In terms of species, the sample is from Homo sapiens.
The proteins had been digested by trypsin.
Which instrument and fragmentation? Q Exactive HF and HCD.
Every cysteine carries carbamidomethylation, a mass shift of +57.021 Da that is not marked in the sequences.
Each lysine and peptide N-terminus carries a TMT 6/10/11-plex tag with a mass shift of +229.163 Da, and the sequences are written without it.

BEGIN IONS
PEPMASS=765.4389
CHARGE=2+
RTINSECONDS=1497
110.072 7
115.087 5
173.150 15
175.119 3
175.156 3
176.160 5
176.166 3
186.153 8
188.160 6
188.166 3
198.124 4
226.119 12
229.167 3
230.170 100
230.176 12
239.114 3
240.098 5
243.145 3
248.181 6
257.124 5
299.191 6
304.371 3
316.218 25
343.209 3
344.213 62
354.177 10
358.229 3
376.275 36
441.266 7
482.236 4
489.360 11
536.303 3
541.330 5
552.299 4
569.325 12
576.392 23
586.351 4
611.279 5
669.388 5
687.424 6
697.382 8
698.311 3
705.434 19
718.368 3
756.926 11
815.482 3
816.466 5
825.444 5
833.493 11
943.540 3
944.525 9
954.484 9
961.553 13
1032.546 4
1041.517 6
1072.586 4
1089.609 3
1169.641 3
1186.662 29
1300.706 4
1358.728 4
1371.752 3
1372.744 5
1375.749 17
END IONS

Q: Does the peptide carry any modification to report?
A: No, nothing to report.

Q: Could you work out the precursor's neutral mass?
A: 1528.863 Da, calculated as (m/z − 1.00728) × 2.

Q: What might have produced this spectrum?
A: NPQQQESLK
Conf.: secure

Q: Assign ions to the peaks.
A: 230.170 cleaved tag | 344.213 b1+ | 376.275 y1+ | 1186.662 y8+ | 316.218 a1+ | 576.392 y3+ | 705.434 y4+ | 961.553 y6+ | 569.325 b3+ | 226.119 internal-PQ | 833.493 y5+ | 756.926 precursor-NH3++ | 489.360 y2+ | 354.177 internal-PQQ | 954.484 b6+ | 944.525 y6-NH3+ | 697.382 b4+ | 441.266 b2+ | 1041.517 b7+ | 687.424 y4-H2O+ | 541.330 a3+ | 825.444 b5+ | 611.279 internal-PQQQE | 816.466 y5-NH3+ | 257.124 internal-QQ | 669.388 a4+ | 482.236 internal-PQQQ | 1072.586 y7-NH3+ | 198.124 internal-PQ-CO | 552.299 b3-NH3+ | 1089.609 y7+ | 943.540 y6-H2O+ | 815.482 y5-H2O+ | 1169.641 y8-NH3+ | 536.303 y7-H2O++ | 698.311 internal-PQQQES

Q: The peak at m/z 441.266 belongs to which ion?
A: The peak at m/z 441.266 belongs to b2+, i.e. the first 2 residues (NP), charge 1+.